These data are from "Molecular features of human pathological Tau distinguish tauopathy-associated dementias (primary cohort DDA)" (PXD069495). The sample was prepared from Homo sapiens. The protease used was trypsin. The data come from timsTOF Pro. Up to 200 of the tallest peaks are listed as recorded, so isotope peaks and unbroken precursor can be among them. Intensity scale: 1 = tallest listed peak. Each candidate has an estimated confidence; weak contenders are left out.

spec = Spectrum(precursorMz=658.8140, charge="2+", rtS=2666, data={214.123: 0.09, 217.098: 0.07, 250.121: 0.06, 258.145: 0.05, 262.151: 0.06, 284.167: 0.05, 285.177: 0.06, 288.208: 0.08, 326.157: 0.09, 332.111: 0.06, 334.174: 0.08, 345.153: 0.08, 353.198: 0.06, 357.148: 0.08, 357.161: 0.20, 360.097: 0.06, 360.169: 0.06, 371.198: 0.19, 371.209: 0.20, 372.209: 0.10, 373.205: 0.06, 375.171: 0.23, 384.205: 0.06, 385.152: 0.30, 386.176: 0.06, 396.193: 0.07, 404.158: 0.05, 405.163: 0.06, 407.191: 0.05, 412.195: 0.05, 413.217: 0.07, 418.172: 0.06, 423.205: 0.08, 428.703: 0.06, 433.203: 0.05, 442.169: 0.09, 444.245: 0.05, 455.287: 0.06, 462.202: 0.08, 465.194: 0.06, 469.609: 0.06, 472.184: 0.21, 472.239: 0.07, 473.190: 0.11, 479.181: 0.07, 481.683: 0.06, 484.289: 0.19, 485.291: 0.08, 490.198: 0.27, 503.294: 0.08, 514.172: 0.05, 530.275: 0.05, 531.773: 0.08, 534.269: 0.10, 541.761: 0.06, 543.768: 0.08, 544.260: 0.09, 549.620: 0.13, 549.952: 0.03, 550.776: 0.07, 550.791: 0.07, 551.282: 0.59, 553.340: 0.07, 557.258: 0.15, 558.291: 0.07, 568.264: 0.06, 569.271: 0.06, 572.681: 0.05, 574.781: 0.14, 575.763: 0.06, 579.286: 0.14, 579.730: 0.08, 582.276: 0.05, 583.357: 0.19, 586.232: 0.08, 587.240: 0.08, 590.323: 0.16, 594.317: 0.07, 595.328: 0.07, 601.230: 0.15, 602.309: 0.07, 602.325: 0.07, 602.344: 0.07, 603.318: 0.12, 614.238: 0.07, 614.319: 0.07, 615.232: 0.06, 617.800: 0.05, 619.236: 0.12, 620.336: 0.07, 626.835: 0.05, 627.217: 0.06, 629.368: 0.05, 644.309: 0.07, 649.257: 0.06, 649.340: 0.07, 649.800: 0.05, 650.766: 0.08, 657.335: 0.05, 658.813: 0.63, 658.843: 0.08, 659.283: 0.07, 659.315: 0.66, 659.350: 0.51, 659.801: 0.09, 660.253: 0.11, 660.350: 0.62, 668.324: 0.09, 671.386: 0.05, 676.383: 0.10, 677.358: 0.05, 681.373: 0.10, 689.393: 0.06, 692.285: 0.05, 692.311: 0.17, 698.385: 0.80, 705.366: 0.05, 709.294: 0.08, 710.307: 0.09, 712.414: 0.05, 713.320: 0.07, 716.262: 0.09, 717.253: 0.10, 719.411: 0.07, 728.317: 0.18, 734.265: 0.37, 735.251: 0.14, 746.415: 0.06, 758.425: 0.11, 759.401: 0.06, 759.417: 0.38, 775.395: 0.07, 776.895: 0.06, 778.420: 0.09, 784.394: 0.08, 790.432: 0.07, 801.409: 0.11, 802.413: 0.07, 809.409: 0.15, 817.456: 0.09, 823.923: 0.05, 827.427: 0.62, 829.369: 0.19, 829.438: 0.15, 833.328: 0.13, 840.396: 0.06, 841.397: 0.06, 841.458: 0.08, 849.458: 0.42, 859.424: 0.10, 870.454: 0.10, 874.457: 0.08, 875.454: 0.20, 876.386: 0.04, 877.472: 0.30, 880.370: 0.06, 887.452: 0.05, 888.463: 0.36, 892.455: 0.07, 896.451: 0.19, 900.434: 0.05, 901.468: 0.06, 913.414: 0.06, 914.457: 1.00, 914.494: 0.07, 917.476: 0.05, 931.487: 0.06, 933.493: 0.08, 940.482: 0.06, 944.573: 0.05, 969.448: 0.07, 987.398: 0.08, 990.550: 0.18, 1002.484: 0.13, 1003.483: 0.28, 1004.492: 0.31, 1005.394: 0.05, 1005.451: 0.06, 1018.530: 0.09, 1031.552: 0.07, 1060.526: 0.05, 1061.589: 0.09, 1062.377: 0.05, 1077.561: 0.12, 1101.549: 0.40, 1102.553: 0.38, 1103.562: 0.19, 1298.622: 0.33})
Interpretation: (pyro)-QGSFSEDVISHK
Conf.: almost certain
PTMs: cyclisation to pyroglutamate on the N-terminus
Chemical formula: C57H85N15O21
Mass error: +6.8 ppm
Share of listed intensity explained: 29%
Bond coverage: 7 of 11
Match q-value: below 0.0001
Protein match: Microtubule-actin cross-linking factor 1, isoforms 1/2/3/4/5 (MACF1, Q9UPN3)
Protein positions: 3925-3936
Neutral mass: 1315.613 Da
Residues the ladder does not order: Q1-G2, S3-F4, S10-K12
Peaks accounted for:
y3	371.209
y4	484.289
y5	583.357
y6	698.385
y7	827.427
y8	914.457
y10 2+	574.781
b5	490.198
b6	619.236
b7	734.265
b8	833.328
y3-H2O	353.198
y7-H2O	809.409
y8-H2O	896.451
b4-H2O	385.152
b5-H2O	472.184
b6-H2O	601.230
b7-H2O	716.262
a5	462.202
precursor-H2O 2+	649.800
precursor 2+	658.813
int SED	332.111
int FSED	479.181
y3 iso1	372.209
b5-H2O iso1	473.190
y4 iso1	485.291
precursor 2+ iso1	659.315